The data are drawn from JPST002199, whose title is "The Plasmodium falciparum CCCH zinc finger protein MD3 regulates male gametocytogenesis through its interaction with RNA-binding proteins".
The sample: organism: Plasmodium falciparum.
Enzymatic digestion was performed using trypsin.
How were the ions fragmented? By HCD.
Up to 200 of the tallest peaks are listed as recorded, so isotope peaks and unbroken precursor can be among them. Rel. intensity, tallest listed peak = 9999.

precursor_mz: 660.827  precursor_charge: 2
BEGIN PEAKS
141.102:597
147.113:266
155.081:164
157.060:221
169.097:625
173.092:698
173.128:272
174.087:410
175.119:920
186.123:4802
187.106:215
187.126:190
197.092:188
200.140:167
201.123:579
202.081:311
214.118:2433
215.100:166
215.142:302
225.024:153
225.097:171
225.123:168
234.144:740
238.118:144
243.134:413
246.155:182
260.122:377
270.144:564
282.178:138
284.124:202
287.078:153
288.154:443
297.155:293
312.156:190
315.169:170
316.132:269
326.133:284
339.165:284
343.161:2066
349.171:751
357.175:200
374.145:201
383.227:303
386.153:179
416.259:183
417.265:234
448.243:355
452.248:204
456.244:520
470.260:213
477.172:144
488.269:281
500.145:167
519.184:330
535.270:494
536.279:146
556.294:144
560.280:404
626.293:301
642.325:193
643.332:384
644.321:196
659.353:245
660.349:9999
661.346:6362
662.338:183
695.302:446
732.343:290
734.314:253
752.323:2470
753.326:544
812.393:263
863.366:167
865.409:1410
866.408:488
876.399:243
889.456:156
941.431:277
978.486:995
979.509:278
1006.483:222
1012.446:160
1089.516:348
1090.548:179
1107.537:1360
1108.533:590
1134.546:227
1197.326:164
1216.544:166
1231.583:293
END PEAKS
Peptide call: NVELIGC(cam)SVDSK
Probability correct: 0.99
Elemental formula: C54H93N15O21S | Intensity explained: 42% | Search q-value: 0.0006 | Observed mass: 1319.639 Da | Order taken from the database: N1-V2
Identified fragments:
147.113,y1
234.144,y2
349.171,y3
448.243,y4
535.270,y5
695.302,y6
752.323,y7
865.409,y8
978.486,y9
1107.537,y10
214.118,b2
343.161,b3
456.244,b4
734.314,y7-H2O
1089.516,y10-H2O
197.092,b2-NH3
326.133,b3-NH3
186.123,a2
315.169,a3
169.097,int SV-H2O
187.106,int SV
225.123,int EL-H2O
243.134,int EL
187.126,a2 isotope
753.326,y7 isotope
866.408,y8 isotope
1108.533,y10 isotope